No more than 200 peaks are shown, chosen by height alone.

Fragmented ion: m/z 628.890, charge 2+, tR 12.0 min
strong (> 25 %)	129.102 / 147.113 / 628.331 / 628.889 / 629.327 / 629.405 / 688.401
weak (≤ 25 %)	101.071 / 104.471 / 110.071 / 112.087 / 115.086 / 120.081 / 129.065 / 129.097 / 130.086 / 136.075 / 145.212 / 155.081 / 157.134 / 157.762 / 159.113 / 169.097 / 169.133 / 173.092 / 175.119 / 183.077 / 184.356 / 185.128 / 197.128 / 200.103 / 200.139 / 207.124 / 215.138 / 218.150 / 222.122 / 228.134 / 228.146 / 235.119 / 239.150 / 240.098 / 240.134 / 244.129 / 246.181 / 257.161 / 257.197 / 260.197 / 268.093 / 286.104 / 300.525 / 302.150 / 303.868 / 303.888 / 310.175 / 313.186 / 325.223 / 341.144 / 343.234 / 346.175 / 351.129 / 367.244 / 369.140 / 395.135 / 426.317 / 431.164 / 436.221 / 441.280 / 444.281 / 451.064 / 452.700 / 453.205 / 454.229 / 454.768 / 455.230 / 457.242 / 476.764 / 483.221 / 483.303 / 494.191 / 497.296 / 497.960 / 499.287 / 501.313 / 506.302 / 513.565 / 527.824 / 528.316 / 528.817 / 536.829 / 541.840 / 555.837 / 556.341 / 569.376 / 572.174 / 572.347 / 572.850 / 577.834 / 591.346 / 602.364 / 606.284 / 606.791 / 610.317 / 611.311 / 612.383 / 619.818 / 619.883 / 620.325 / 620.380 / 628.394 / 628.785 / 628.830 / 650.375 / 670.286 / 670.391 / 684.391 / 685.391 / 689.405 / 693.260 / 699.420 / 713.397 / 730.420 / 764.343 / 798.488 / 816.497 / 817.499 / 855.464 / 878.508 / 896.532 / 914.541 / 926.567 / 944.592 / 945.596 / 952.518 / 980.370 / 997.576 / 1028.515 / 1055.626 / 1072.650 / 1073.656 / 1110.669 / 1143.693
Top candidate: LAQKKPFTPVK - high, 99%
Modifications: none
Formula: C60H101N15O14
Calculated mass: 1255.7652 Da
From protein: Phenylalanine--tRNA ligase alpha subunit (FARSA, Q9Y285)
Precursor neutral mass: 1255.765 Da
Order taken from the database: none
Peak annotations: 101.07 -> immonium Q | 120.08 -> immonium F | 129.10 -> y1-H2O | 130.09 -> y1-NH3 | 147.11 -> y1 | 157.13 -> a2 | 169.13 -> int PV-CO | 185.13 -> b2 | 197.13 -> int PV | 200.10 -> int AQ | 246.18 -> y2 | 257.16 -> int QK | 257.20 -> int KK | 313.19 -> b3 | 325.22 -> y3-H2O | 343.23 -> y3 | 346.18 -> int PFT | 441.28 -> b4 | 444.28 -> y4 | 497.30 -> b9-H2O++ | 506.30 -> b9++ | 527.82 -> y9-H2O++ | 528.32 -> y9-NH3++ | 528.82 -> y9-NH3++ M+1 | 536.83 -> y9++ | 555.84 -> b10++ | 556.34 -> b10++ M+1 | 569.38 -> b5 | 572.35 -> y10++ | 572.85 -> y10++ M+1 | 591.35 -> y5 | 619.88 -> parent-H2O++ | 620.38 -> parent-H2O++ M+1 | 628.89 -> parent++ | 670.39 -> y6-H2O | 688.40 -> y6 | 689.41 -> y6 M+1 | 798.49 -> y7-H2O | 816.50 -> y7 | 817.50 -> y7 M+1 | 896.53 -> b8-H2O | 914.54 -> b8 | 944.59 -> y8 | 945.60 -> y8 M+1 | 1055.63 -> y9-NH3 | 1072.65 -> y9 | 1073.66 -> y9 M+1 | 1110.67 -> b10 | 1143.69 -> y10

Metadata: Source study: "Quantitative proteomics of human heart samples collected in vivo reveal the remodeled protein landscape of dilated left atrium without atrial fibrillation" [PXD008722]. The analysed material came from Homo sapiens. Conditions of this sample: material: right atrium biopsy; clinical group: mitral valve regurgitation; fraction: 10. The enzyme used for digestion was trypsin. MS2 spectra: HCD, acquired on Q Exactive.